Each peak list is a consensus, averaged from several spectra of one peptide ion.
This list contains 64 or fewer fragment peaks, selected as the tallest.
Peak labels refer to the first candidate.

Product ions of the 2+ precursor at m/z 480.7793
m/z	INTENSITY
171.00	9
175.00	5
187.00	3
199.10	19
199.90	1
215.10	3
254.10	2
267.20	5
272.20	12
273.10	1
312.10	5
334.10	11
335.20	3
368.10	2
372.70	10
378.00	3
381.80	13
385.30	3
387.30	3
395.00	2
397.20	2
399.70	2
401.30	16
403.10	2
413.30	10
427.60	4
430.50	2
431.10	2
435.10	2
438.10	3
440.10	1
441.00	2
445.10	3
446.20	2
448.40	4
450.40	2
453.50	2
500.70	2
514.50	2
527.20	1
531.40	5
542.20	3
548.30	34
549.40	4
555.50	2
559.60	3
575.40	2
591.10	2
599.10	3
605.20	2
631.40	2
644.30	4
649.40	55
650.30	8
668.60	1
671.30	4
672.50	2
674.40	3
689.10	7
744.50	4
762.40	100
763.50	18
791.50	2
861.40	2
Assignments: 171.00 = a(2), 175.00 = y(1), 199.10 = b(2), 272.20 = y(2), 312.10 = b(3), 372.70 = y(6)-H2O 2+, 381.80 = y(6) 2+, 385.30 = a(4), 401.30 = y(3), 413.30 = b(4), 542.20 = b(5)-H2O, 548.30 = y(4), 549.40 = y(4) isotope, 649.40 = y(5), 650.30 = y(5) isotope, 671.30 = b(6)-H2O, 744.50 = y(6)-H2O, 762.40 = y(6), 763.50 = y(6) isotope, 861.40 = y(7)
Rank 1: VVITFEPR
Posterior probability: 0.99
Modifications: none
Intensity explained: 74%
Species: Schizosaccharomyces pombe
Order not shown by the fragments: none

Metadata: Source species: Schizosaccharomyces pombe. The spectra were recorded with CID fragmentation. Expect fragment mass errors of up to 0.5 m/z.